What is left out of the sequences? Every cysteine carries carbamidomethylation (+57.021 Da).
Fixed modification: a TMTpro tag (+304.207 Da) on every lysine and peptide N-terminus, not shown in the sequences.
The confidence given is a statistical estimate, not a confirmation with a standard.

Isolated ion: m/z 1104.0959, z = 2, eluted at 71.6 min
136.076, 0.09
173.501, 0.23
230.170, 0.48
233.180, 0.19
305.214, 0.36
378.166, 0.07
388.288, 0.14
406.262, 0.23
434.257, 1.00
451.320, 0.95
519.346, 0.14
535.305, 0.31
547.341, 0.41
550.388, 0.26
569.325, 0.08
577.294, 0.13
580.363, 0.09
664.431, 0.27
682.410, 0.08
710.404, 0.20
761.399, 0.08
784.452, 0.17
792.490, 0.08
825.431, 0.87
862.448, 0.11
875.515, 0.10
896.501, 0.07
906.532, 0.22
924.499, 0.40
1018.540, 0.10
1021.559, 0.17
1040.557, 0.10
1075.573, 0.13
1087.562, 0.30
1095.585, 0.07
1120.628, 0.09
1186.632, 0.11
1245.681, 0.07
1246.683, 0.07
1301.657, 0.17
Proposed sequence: ELYDVYVDNQNVK
How sure: 99%
Runners-up: none
Molecular formula: C87[13C]14H157N19[15N]4O31 | Calculated monoisotopic mass: 2206.1767 Da | Intensity explained: 72% | Bonds covered: 12 of 12 | Protein's organism: Rattus norvegicus
Fragment annotation: imm. Y 136.076, cleaved tag 305.214, int YDV 378.166, a1 406.262, b1 434.257, y1 451.320, a2 519.346, b2 547.341, y2 550.388, y3 664.431, a3 682.410, b3 710.404, y4 792.490, b4 825.431, a5 896.501, y5 906.532, b5 924.499, y6 1021.559, b6 1087.562, prec-NH3 2+ 1095.585, y7 1120.628, b7 1186.632, b8 1301.657

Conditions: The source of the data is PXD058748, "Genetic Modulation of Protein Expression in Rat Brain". The sample was sourced from Rattus norvegicus. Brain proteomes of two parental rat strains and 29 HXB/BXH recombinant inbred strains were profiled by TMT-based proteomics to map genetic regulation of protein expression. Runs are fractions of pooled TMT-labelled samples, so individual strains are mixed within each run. Sample conditions: material: whole brain. The protease here was trypsin. Data were collected with HCD fragmentation on Orbitrap Fusion.